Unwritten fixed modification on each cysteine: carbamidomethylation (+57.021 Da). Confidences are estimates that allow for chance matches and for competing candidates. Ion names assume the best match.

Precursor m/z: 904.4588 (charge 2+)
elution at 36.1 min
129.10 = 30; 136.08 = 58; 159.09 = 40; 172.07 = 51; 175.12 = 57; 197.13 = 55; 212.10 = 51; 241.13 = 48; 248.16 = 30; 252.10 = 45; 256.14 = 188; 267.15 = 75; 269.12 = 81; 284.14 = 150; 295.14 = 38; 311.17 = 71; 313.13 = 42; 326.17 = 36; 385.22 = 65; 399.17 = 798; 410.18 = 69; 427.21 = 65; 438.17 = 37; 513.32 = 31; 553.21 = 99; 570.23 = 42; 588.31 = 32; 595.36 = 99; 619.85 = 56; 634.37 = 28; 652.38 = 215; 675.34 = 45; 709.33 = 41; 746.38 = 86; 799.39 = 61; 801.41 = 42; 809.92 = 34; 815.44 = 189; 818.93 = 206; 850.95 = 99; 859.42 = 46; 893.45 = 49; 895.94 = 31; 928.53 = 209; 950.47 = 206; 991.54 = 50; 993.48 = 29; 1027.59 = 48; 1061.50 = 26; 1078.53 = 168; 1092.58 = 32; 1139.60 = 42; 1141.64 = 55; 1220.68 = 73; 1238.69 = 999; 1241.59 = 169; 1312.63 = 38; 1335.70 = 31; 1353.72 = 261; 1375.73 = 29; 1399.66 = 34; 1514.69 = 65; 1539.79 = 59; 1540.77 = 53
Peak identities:
248.16 → y_2+
385.22 → y_3+
595.36 → y_5+
652.38 → y_6+
815.44 → y_7+
928.53 → y_8+
1027.59 → y_9+
1141.64 → y_10+
1238.69 → y_11+
619.85 → y_11++
1353.72 → y_12+
1539.79 → y_13+
818.93 → y_14++
172.07 → b_2+
269.12 → b_3+
570.23 → b_5+
993.48 → b_9+
129.10 → y_1-H2O+
634.37 → y_6-H2O+
1220.68 → y_11-H2O+
1335.70 → y_12-H2O+
809.92 → y_14-H2O++
252.10 → b_3-NH3+
438.17 → b_4-NH3+
553.21 → b_5-NH3+
241.13 → a_3+
895.94 → parent-NH3++
212.10 → internal NP
256.14 → internal PW-CO
284.14 → internal PW
311.17 → internal PNV
399.17 → internal PWD
709.33 → internal PWDPNV
136.08 → imm. Y
159.09 → imm. W
Suggested sequence: GNPWDPNVLYGPLHTK (99%)
Molecular formula: C84H122N22O23; Theoretical neutral mass: 1806.9053 Da; Error: -1.3 ppm; Matched intensity: 71%; Bond coverage: 12 of 15; Species: Homo sapiens; Neutral mass: 1806.903 Da

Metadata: The sample is from Homo sapiens. Sample conditions: run type: fraction series; strain: Hep3B; material: cells; health: hepatocellular carcinoma; method: Q Exactive, data-dependent LC-MS/MS; fraction: fraction 13. The fragmentation method was HCD.